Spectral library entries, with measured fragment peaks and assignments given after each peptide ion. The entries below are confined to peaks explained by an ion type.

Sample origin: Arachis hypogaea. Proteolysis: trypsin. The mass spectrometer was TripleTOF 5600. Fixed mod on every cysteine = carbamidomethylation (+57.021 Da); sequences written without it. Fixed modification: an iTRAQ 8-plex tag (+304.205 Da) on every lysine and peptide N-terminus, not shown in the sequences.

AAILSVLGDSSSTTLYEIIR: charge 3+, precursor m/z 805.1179
<pre>
mz 288.203 intensity 13 = y2
mz 348.254 intensity 9 = a1
mz 376.251 intensity 68 = b1
mz 401.291 intensity 18 = y3
mz 406.198 intensity 15 = internal LYE
mz 530.327 intensity 12 = y4
mz 532.375 intensity 13 = a3
mz 560.366 intensity 100 = b3
mz 673.453 intensity 10 = b4
mz 742.477 intensity 30 = b5-H2O
mz 760.489 intensity 24 = b5
mz 841.543 intensity 21 = b6-H2O
mz 859.573 intensity 31 = b6
mz 907.513 intensity 24 = y7
mz 972.635 intensity 10 = b7
mz 1008.572 intensity 45 = y8
mz 1095.595 intensity 34 = y9
mz 1182.653 intensity 18 = y10
mz 1269.655 intensity 11 = y11
mz 1384.680 intensity 17 = y12
mz 1441.695 intensity 11 = y13
</pre>
ID confidence: 99%

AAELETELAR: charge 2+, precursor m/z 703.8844
<pre>
mz 175.120 intensity 49 = y1
mz 229.127 intensity 11 = y2-NH3
mz 359.242 intensity 41 = y3
mz 376.249 intensity 90 = b1
mz 447.292 intensity 18 = b2
mz 576.330 intensity 39 = b3
mz 589.335 intensity 36 = y5
mz 689.419 intensity 16 = b4
mz 718.377 intensity 14 = y6
mz 818.444 intensity 27 = b5
mz 831.450 intensity 18 = y7
mz 960.515 intensity 14 = y8
mz 1031.540 intensity 100 = y9
mz 1048.536 intensity 20 = b7
</pre>
ID confidence: 99%